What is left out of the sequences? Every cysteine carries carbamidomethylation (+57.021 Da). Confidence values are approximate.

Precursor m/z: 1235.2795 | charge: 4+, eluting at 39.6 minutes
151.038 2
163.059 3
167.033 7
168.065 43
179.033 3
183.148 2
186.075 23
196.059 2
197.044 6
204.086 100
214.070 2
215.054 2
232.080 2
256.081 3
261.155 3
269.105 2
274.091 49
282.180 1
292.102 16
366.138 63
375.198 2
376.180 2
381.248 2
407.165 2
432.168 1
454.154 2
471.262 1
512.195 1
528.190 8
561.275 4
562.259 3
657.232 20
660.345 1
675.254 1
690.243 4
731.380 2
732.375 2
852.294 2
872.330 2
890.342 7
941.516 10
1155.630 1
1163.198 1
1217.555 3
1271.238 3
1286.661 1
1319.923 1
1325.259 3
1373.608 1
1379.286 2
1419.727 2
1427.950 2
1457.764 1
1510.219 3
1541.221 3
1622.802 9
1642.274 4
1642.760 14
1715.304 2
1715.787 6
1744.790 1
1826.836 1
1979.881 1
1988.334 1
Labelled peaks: none
Interpretation: unidentified
Neutral mass: 4937.089 Da

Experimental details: Proteins digested either in solution (ISD) or by protein aggregation capture (PAC); optional plasma pretreatments coded SMSC and RPR; LC-MS/MS proteomics. The digestion used trypsin. Fragmentation method: HCD.